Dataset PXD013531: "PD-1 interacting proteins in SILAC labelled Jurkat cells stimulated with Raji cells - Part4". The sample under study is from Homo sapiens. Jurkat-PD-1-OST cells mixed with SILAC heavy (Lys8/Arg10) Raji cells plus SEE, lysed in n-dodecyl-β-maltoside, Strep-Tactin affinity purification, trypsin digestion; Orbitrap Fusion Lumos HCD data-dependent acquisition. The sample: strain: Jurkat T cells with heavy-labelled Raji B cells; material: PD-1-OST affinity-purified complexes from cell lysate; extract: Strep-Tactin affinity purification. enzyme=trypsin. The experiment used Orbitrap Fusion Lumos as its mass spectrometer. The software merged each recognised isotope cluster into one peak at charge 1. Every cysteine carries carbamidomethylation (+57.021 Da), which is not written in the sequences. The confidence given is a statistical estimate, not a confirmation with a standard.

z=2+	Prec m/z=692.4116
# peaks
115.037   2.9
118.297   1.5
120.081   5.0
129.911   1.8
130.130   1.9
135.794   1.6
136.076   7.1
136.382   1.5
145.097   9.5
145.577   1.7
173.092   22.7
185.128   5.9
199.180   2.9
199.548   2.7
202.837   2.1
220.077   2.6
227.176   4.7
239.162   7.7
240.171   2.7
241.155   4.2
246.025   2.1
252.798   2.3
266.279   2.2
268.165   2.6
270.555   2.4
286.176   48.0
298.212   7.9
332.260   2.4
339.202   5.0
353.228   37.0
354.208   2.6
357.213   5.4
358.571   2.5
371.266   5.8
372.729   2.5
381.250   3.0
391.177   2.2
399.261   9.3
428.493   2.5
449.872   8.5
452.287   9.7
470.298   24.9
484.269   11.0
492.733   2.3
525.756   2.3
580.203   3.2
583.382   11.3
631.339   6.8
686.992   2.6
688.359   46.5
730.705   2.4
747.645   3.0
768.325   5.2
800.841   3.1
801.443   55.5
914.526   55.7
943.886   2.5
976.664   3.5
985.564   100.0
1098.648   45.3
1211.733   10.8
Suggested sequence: TALLAIIGFMPTK[+8.0142] (confident, 99%)
PTMs: a heavy SILAC label on K13
Calculated monoisotopic mass: 1382.8087 Da
Mass error: -0.0 ppm
Intensity explained: 83%
Bond coverage: 9 of 12
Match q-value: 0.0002
Organism: Homo sapiens
Neutral mass: 1382.809 Da
Residues the ladder does not order: T1-A2, P11-K13
Matched peaks: immonium F (120.081); a2 (145.097); b2 (173.092); internal AL (185.128); internal LL-CO (199.180); internal LL (227.176); b3-H2O (268.165); b3 (286.176); internal ALL (298.212); y3 (353.228); a4 (371.266); b4-H2O (381.250); b4 (399.261); b5-H2O (452.287); b5 (470.298); y4 (484.269); b6 (583.382); y5 (631.339); y6 (688.359); y7 (801.443); y8 (914.526); y9 (985.564); y10 (1098.648); y11 (1211.733)